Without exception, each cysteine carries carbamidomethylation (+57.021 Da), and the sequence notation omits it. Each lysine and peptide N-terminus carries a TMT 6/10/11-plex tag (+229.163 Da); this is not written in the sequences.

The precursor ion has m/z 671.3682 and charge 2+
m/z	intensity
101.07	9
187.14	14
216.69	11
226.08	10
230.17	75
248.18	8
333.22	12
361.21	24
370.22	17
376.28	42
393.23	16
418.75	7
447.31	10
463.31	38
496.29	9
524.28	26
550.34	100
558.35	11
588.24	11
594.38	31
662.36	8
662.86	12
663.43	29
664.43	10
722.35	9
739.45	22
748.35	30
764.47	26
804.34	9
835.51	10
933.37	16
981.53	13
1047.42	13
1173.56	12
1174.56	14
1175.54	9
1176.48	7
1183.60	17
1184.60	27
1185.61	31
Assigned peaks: {"y1": 376.28, "y2": 447.31, "y3": 594.38, "y7": 981.53, "b1": 361.21, "b5": 748.35, "a1": 333.22, "precursor-H2O 2+": 662.36, "precursor-NH3 2+": 662.86, "cleaved tag": 230.17}
Candidate sequences:
1. MSNADFAK: 99%
Elemental formula: C53[13C]8H98N12[15N]2O17S | Cleavages seen: 4 of 7 | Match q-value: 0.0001 | Protein: Spliceosome associated factor 3, U4/U6 recycling protein (Sart3, D3ZAS8) | Precursor neutral mass: 1340.722 Da | Order not shown by the fragments: S2-D5

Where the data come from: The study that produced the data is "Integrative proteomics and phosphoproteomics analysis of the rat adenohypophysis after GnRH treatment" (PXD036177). The sample was obtained from Rattus norvegicus. The sample: material: adenohypophysis; multiplexed conditions: negative control and GnRH (gonadorelin) treated. The enzyme used for digestion was trypsin. Note that the data were acquired on Q Exactive HF with HCD fragmentation.